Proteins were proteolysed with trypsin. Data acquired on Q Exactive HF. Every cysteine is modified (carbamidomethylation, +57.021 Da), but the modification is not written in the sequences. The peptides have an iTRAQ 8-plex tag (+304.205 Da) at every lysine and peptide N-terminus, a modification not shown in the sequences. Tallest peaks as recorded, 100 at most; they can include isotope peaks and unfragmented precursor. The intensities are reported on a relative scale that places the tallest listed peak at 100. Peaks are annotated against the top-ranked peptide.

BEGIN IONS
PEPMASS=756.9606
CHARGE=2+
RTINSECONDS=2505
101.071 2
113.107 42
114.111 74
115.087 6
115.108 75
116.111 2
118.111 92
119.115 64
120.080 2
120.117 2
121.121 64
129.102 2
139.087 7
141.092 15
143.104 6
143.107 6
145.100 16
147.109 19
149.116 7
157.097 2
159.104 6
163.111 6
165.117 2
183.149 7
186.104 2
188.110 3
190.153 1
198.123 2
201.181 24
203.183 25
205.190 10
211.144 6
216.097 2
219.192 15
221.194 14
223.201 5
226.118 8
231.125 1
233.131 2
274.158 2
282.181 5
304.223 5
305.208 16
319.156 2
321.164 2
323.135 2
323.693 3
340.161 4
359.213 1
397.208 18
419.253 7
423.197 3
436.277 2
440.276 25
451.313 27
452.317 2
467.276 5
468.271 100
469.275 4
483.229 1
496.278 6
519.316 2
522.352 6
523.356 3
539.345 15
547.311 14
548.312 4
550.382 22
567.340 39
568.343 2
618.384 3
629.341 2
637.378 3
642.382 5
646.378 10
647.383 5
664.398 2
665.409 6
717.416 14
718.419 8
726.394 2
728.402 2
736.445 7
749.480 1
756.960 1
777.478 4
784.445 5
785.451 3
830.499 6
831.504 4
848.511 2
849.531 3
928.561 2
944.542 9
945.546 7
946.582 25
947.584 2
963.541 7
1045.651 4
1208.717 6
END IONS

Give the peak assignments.
113.11 reporter, 114.11 reporter, 115.11 reporter, 116.11 reporter, 118.11 reporter, 119.12 reporter, 120.12 reporter, 121.12 reporter, 183.15 internal PL-CO, 211.14 internal PL, 282.18 internal PLA, 397.21 internal PLAD, 440.28 a1, 451.31 y1, 452.32 y1 13C, 468.27 b1, 469.28 b1 13C, 539.35 a2, 550.38 y2, 567.34 b2, 568.34 b2 13C, 646.38 b3-H2O, 647.38 b3-H2O 13C, 664.40 b3, 665.41 y3, 736.45 y4, 749.48 a4, 756.96 p 2+, 777.48 b4, 830.50 b5-H2O, 831.50 b5-H2O 13C, 848.51 b5, 849.53 y5, 928.56 y6-H2O, 946.58 y6, 947.58 y6 13C, 963.54 b6, 1045.65 y7

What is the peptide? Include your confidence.
YVPLADVK - 99%
Probable co-eluting peptide: NQVALNPQNTVFDAK (3+), giving 522.35 y2, 547.31 b2, 637.38 y3, 717.42 b4, 784.45 y4, 944.54 b6